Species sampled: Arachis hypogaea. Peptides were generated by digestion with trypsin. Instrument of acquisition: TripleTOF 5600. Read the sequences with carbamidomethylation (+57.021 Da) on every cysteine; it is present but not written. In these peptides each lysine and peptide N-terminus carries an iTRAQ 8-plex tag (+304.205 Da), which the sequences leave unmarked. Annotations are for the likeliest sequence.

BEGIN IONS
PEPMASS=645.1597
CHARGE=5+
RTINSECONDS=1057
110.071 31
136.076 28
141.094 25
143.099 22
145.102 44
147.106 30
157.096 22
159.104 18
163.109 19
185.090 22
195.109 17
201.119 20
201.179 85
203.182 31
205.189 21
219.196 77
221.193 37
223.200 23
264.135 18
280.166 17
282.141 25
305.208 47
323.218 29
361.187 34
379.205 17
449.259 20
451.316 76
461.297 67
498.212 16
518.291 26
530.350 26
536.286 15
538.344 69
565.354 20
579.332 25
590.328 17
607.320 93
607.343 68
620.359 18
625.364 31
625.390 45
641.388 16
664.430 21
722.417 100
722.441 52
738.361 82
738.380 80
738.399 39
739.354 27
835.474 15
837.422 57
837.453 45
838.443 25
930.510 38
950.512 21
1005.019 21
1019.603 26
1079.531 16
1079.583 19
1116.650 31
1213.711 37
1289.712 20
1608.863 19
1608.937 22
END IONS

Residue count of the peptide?
Residue count: 23.

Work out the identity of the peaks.
449.259 b2+; 451.316 y1+; 518.291 b3-H2O+; 538.344 y2+; 607.343 b4+; 625.390 y3+; 722.441 y4+; 738.380 b5+; 837.453 b6+; 950.512 b7+; 1019.603 y7+; 1079.583 b8+; 1116.650 y8+; 1213.711 y9+; 1608.937 b10+

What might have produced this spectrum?
* GSSAMVLEPKPSSEPPPSLPSSK | firm, 99%